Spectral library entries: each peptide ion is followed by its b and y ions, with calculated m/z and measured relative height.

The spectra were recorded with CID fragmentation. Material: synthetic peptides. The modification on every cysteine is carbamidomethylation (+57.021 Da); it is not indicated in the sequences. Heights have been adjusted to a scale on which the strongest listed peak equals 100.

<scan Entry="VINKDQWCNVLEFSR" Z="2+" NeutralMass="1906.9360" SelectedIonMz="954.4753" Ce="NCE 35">
<mz>327.203 409.219 455.298 538.262 570.325 651.346 698.383 750.414 791.378 823.903 848.399 864.457 867.419 884.462 904.941 1024.488 1044.493 1158.536 1210.567 1257.604 1338.626 1370.688 1453.653 1499.731 1581.748 1646.800 1695.791 1733.832</mz>
<intensity>2 21 5 27 20 39 10 13 41 3 100 21 6 16 13 54 6 7 51 12 46 12 60 13 4 5 4 4</intensity>
<assignment>"b3" "y3" "b4" "y4" "b5" "y5" "b6" "y6" "y12²⁺" "b13²⁺" "y13²⁺" "y7" "b14²⁺" "b7" "y14²⁺" "y8" "b8" "b9" "y9" "b10" "y10" "b11" "y11" "b12" "y12" "b13" "y13" "b14"</assignment>
</scan>

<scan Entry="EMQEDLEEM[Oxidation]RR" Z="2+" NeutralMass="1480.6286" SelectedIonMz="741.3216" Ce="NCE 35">
<mz>389.149 425.216 478.255 482.729 547.251 607.298 611.280 633.218 654.266 676.800 849.425 875.345 1004.388 1307.524</mz>
<intensity>4 78 19 22 7 15 11 22 19 100 44 11 7 7</intensity>
<assignment>"b3" "y6²⁺" "y3" "y7²⁺" "y8²⁺" "y4" "y9²⁺" "b5" "b10²⁺" "y10²⁺" "y6" "b7" "b8" "b10"</assignment>
</scan>

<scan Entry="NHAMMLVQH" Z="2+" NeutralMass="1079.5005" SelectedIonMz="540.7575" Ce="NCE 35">
<mz>156.077 227.597 248.648 252.109 284.135 293.117 314.168 323.146 349.659 383.204 399.193 415.207 454.187 463.223 483.736 496.288 585.227 627.328 698.311 758.369 797.380 829.406 925.438</mz>
<intensity>10 9 19 43 9 1 4 28 6 10 10 7 19 4 48 31 9 25 21 51 33 100 43</intensity>
<assignment>"y1" "b4²⁺" "y4²⁺" "b2" "y2" "b5²⁺" "y5²⁺" "b3" "b6²⁺" "y3" "b7²⁺" "y7²⁺" "b4" "b8²⁺" "y8²⁺" "y4" "b5" "y5" "b6" "y6" "b7" "y7" "b8"</assignment>
</scan>

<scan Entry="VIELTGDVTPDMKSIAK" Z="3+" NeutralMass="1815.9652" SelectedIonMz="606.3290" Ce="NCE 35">
<mz>213.160 342.202 445.244 455.286 495.768 545.302 556.334 631.326 681.850 738.392 802.914 859.456</mz>
<intensity>6 4 2 3 1 1 3 15 16 17 100 4</intensity>
<assignment>"b2" "b3" "y8²⁺" "b4" "y9²⁺" "y10²⁺" "b5" "y12²⁺" "y13²⁺" "y14²⁺" "y15²⁺" "y16²⁺"</assignment>
</scan>